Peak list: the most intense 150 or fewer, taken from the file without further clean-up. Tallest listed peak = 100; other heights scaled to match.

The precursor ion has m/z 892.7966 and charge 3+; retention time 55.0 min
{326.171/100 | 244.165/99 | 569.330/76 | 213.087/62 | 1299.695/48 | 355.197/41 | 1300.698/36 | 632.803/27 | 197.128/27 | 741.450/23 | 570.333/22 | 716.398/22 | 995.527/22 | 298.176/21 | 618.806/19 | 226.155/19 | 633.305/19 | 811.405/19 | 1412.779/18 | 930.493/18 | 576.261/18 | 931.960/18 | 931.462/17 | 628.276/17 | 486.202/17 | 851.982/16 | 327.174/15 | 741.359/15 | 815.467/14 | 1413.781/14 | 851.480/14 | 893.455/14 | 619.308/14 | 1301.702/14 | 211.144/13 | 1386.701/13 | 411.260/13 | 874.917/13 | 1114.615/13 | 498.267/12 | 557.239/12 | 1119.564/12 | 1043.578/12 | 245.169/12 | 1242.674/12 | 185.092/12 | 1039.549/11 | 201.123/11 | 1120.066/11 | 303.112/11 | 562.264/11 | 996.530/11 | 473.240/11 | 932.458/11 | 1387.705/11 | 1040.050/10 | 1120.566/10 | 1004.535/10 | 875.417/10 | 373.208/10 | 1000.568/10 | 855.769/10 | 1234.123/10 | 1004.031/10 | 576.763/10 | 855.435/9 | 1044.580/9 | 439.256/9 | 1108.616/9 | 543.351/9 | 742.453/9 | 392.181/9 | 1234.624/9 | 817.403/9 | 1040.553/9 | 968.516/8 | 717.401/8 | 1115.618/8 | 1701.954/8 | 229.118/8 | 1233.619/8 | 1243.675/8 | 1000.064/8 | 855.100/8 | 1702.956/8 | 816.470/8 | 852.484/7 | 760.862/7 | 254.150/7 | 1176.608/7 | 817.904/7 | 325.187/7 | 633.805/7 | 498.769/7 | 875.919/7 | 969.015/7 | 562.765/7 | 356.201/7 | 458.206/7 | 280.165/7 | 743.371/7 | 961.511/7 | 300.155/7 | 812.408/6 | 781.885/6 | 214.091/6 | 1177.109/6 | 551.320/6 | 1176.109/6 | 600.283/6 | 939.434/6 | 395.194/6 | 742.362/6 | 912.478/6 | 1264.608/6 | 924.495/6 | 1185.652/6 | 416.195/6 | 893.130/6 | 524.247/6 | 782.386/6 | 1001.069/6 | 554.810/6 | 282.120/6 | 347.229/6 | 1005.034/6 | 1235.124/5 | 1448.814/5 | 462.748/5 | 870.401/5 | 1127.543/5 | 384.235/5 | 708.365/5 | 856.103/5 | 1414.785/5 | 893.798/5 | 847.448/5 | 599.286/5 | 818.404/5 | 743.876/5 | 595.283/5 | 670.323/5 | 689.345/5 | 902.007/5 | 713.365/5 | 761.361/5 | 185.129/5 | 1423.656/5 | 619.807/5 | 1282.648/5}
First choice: IPDLC(cam)AALESGHLGGAAIDVFPVEPK
Match confidence: 0.99
Alternative assignments: n/a
Chemical formula: C120H190N30O37S
Calculated monoisotopic mass: 2675.3629 Da
Error: +1.9 ppm
Intensity explained: 72%
Backbone bonds with an ion: 21 of 25
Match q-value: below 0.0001
Organism: Aliivibrio salmonicida
Observed mass: 2675.368 Da
Interpreted peaks:
326.171 → b3
244.165 → y2
569.330 → y5
213.087 → int. PD
1299.695 → y13
355.197 → y3-H2O
1300.698 → y13 isotope
632.803 → b12^2
197.128 → int. PV
570.333 → y5 isotope
716.398 → y6
298.176 → a3
226.155 → y2-H2O
633.305 → b12^2 isotope
1412.779 → y14
930.493 → y8
931.960 → b19^2 isotope
931.462 → b19^2
628.276 → int. PDLC(cam)AA
486.202 → int. PDLC(cam)
327.174 → b3 isotope
741.359 → b7
815.467 → y7
1413.781 → y14 isotope
1301.702 → y13 2nd isotope
211.144 → b2
411.260 → a4
1114.615 → y10
557.239 → int. PDLC(cam)A
1119.564 → y22^2
1043.578 → y9
245.169 → y2 isotope
1242.674 → y12
185.092 → int. PD-CO
1039.549 → y21^2
201.123 → int. DL-CO
1120.066 → y22^2 isotope
303.112 → int. C(cam)AA
473.240 → int. FPVE
932.458 → b19^2 2nd isotope
1040.050 → y21^2 isotope
1120.566 → y22^2 2nd isotope
1004.535 → y20^2 isotope
373.208 → y3
855.769 → y25^3 2nd isotope
1234.123 → y24^2 isotope
1004.031 → y20^2
855.435 → y25^3 isotope
1044.580 → y9 isotope
439.256 → b4
1234.624 → y24^2 2nd isotope
817.403 → b17^2
1040.553 → y21^2 2nd isotope
968.516 → y19^2
717.401 → y6 isotope
1115.618 → y10 isotope
229.118 → int. DL
1233.619 → y24^2
1243.675 → y12 isotope
855.100 → y25^3
816.470 → y7 isotope
1176.608 → y23^2 isotope
817.904 → b17^2 isotope
633.805 → b12^2 2nd isotope
969.015 → y19^2 isotope
356.201 → y3-H2O isotope
300.155 → int. AID
781.885 → b16^2
214.091 → int. PD isotope
1177.109 → y23^2 2nd isotope
551.320 → y5-H2O
1176.109 → y23^2
742.362 → b7 isotope
912.478 → y8-H2O
1264.608 → b12
1185.652 → y11
416.195 → int. LC(cam)AA
782.386 → b16^2 isotope
282.120 → int. SGH
1005.034 → y20^2 2nd isotope
1235.124 → y24^2 3rd isotope
1127.543 → b11
856.103 → y25^3 3rd isotope
1414.785 → y14 2nd isotope
847.448 → y17^2
599.286 → b5
818.404 → b17^2 2nd isotope
670.323 → b6
689.345 → b13^2
713.365 → a7
185.129 → int. AL
Another precursor seems to contribute: NRLPAGSDLALYDIAPVTPGVAADLSHIPTPVSIK (4+, m/z 892.99): y3 347.229, b3 384.235, y5 543.351, y7 741.450, b8 811.405, b9 924.495, b10 995.527, b11 1108.616, b13 1386.701, y14 1448.814, y17 1701.954

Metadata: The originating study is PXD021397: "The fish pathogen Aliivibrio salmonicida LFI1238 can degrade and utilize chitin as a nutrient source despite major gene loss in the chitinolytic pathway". Sample source (organism): Aliivibrio salmonicida LFI1238. Sample conditions: strain: LFI1238; medium: minimal medium with 1% beta-chitin as sole carbon source; time: mid-exponential phase. Cleavage enzyme: trypsin. Acquisition details: instrument Q Exactive, fragmentation HCD.